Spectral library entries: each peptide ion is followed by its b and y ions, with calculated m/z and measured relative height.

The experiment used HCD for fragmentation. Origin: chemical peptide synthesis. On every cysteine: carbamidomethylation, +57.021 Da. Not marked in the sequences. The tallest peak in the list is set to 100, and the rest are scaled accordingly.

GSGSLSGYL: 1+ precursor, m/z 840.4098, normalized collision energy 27
132.102 [7.9] (y1), 289.114 [11.8] (b4), 295.165 [7.9] (y2), 402.198 [31.6] (b5), 439.219 [26.3] (y4),
489.230 [36.8] (b6), 546.252 [25.0] (b7), 696.356 [13.2] (y7), 709.315 [100.0] (b8)

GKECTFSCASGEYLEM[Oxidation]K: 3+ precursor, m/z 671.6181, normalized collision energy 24
147.113 [9.0] (y1), 186.124 [15.0] (b2), 294.148 [16.0] (y2), 350.173 [10.0] (y5 2+), 362.160 [3.0] (b6 2+),
405.676 [8.0] (b7 2+), 414.694 [4.0] (y6 2+), 423.191 [28.0] (y3), 443.205 [6.0] (y7 2+), 475.197 [4.0] (b4),
485.691 [12.0] (b8 2+), 486.721 [28.0] (y8 2+), 521.210 [22.0] (b9 2+), 522.239 [11.0] (y9 2+), 536.275 [31.0] (y4),
564.726 [20.0] (b10 2+), 576.245 [12.0] (b5), 593.237 [8.0] (b11 2+), 602.255 [18.0] (y10 2+), 645.771 [11.0] (y11 2+),
657.758 [15.0] (b12 2+), 699.338 [61.0] (y5), 719.305 [3.0] (y12 2+), 723.313 [17.0] (b6), 739.290 [7.0] (b13 2+),
795.832 [3.0] (b14 2+), 810.345 [20.0] (b7), 828.381 [26.0] (y6), 860.353 [3.0] (b15 2+), 885.402 [91.0] (y7),
970.376 [18.0] (b8), 972.434 [100.0] (y8), 1041.413 [32.0] (b9), 1043.471 [34.0] (y9), 1128.445 [11.0] (b10),
1185.466 [3.0] (b11), 1203.502 [3.0] (y10), 1314.509 [7.0] (b12)

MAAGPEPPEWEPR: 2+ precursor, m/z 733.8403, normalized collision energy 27
203.085 [14.0] (b2), 272.172 [20.0] (y2), 274.122 [11.0] (b3), 331.143 [9.0] (b4), 401.214 [4.0] (y3),
407.198 [2.0] (y6 2+), 428.196 [1.0] (b5), 455.725 [70.0] (y7 2+), 557.239 [11.0] (b6), 568.772 [23.0] (y9 2+),
587.294 [6.0] (y4), 597.283 [22.0] (y10 2+), 632.801 [11.0] (y11 2+), 668.320 [3.0] (y12 2+), 716.336 [2.0] (y5),
813.389 [14.0] (y6), 910.442 [100.0] (y7), 1039.484 [5.0] (y8), 1066.466 [1.0] (b10), 1136.537 [28.0] (y9),
1193.559 [19.0] (y10), 1195.509 [2.0] (b11), 1264.596 [9.0] (y11), 1335.633 [2.0] (y12)